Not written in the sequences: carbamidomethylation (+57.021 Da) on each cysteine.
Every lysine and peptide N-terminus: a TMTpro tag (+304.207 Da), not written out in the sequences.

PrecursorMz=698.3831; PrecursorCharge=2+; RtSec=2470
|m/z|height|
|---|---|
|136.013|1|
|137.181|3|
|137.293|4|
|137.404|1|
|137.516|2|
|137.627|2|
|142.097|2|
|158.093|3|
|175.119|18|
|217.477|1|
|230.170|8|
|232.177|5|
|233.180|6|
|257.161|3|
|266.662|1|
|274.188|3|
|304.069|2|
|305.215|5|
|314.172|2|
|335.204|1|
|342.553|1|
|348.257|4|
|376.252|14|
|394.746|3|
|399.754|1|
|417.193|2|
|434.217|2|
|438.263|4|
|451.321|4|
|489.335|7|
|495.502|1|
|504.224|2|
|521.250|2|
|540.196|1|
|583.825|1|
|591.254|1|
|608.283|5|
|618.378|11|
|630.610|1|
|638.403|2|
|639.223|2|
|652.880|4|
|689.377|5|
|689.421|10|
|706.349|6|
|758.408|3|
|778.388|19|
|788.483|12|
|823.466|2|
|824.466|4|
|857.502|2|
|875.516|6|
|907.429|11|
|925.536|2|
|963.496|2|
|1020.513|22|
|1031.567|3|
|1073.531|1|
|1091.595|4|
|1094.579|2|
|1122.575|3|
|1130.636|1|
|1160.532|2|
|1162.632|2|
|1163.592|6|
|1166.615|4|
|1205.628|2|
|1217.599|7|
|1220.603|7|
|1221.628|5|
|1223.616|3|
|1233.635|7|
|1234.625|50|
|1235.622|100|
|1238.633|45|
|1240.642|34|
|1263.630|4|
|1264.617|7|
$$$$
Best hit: ALEAVSSCVR
Confidence: very high, 99%
Not ruled out: none
Modified residues: only the fixed ones
Molecular formula: C52[13C]7H103N15[15N]2O19S
Organism: Mus musculus
Order not shown by the fragments: none
Annotation: 175.119 is y1 | 274.188 is y2 | 434.217 is y3 | 521.250 is y4 | 608.283 is y5 | 778.388 is y7 | 907.429 is y8 | 1020.513 is y9 | 376.252 is b1 | 489.335 is b2 | 618.378 is b3 | 689.421 is b4 | 788.483 is b5 | 875.516 is b6 | 1122.575 is b8 | 158.093 is y1-NH3 | 257.161 is y2-NH3 | 417.193 is y3-NH3 | 504.224 is y4-NH3 | 591.254 is y5-NH3 | 857.502 is b6-H2O | 348.257 is a1 | 1094.579 is a8 | 689.377 is prec-H2O 2+ | 314.172 is internal LEA | 305.215 is whole tag

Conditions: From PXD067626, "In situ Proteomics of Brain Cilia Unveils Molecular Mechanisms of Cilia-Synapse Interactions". The sample under study is from Mus musculus. Sample details: extract: streptavidin-enriched biotinylated proteins; fraction: fraction 5. The enzyme used for digestion was trypsin. Fragmentation used: HCD.